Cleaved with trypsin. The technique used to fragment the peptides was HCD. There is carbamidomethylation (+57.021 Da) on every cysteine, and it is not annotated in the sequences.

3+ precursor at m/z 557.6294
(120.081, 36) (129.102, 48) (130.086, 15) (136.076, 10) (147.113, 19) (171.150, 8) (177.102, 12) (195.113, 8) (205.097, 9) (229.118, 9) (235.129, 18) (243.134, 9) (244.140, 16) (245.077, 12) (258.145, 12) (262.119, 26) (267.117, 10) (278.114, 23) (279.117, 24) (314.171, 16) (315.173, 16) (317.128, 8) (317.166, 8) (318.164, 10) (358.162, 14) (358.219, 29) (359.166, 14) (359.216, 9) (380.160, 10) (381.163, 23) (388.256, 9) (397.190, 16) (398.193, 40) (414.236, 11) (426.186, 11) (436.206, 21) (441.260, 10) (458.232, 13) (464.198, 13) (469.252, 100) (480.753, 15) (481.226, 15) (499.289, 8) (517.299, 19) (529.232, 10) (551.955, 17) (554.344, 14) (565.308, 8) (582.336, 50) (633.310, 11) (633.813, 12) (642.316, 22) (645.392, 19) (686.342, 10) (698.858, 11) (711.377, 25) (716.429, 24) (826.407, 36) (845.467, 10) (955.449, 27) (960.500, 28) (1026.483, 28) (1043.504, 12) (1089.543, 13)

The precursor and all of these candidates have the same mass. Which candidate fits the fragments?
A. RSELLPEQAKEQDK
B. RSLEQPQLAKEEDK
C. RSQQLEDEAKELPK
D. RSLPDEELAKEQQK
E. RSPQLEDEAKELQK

E, that is, RSPQLEDEAKELQK. Matched ions (b and y): 2 for A, 5 for B, 2 for C, 3 for D and 19 for E.

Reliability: 99%
Identified fragments:
mz,ion
129.10,y(1)-H2O
130.09,y(1)-NH3
147.11,y(1)
235.13,b(4)²⁺
243.13,int LE
244.14,b(2)
245.08,int ED
258.15,y(2)-NH3
358.16,int LED
388.26,y(3)
414.24,y(7)-H2O²⁺
441.26,a(4)
469.25,b(4)
480.75,y(8)²⁺
499.29,y(4)-H2O
517.30,y(4)
551.96,precursor-NH3³⁺
554.34,a(5)
565.31,b(5)-NH3
582.34,b(5)
633.31,b(11)-H2O²⁺
633.81,b(11)-H2O²⁺+i
642.32,b(11)²⁺
645.39,y(5)
698.86,b(12)²⁺
711.38,b(6)
716.43,y(6)
826.41,b(7)
845.47,y(7)
955.45,b(8)
960.50,y(8)
1026.48,b(9)
1089.54,y(9)